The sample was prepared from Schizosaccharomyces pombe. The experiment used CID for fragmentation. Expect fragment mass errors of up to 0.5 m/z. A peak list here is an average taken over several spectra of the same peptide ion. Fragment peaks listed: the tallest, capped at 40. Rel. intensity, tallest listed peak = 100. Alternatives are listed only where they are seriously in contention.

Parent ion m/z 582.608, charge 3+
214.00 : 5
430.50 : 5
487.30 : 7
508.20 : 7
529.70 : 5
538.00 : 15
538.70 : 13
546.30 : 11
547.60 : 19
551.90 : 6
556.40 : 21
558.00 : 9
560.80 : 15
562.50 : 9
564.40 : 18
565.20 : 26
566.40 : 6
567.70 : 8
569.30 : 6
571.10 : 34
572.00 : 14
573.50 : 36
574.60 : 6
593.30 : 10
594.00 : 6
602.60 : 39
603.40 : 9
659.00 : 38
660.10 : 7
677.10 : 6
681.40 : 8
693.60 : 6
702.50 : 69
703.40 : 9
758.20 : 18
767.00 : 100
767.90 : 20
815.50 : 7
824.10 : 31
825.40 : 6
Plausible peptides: {"VNESIETNGHENFQK": 0.99}
Mods: none
Chemical formula: C73H112N22O28
Monoisotopic mass: 1744.8016 Da
Protein match: Poly(A) RNA polymerase cid14 (cid14, Q9UTN3)
Position in protein: 615-629
Taxon: Schizosaccharomyces pombe
Assigned peaks: y7^2 430.50 | y8^2 487.30 | y9^2 538.00 | y10^2 602.60 | y11^2 659.00 | y12^2 702.50 | y13^2 767.00 | y14^2 824.10 | b2 214.00 | y10-H2O^2 593.30